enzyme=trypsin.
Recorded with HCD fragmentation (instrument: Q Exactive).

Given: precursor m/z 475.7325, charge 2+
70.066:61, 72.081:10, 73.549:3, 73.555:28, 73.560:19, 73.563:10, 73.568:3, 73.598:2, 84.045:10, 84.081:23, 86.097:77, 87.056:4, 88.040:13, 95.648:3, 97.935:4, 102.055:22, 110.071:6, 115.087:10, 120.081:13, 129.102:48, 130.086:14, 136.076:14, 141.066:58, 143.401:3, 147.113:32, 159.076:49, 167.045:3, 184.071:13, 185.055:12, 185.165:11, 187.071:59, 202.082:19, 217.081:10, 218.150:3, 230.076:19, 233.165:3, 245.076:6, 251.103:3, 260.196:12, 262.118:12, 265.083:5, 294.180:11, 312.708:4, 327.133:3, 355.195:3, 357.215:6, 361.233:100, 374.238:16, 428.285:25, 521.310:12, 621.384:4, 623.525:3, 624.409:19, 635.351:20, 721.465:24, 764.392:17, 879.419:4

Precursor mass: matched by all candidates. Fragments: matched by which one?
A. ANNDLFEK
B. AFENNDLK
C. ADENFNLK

Answer: C
Looking at matched b and y ions, we get 2 for A, 3 for B and 8 for C.

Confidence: high, 99%
Fragment assignments: 147.113 (y1); 260.196 (y2); 374.238 (y3); 521.310 (y4); 635.351 (y5); 764.392 (y6); 879.419 (y7); 187.071 (b2); 129.102 (y1-H2O); 130.086 (y1-NH3); 357.215 (y3-NH3); 159.076 (a2); 84.045 (imm(E-H2O)); 84.081 (imm(K-NH3)); 86.097 (imm(L/I)); 87.056 (imm(N)); 88.040 (imm(D)); 102.055 (imm(E)); 120.081 (imm(F))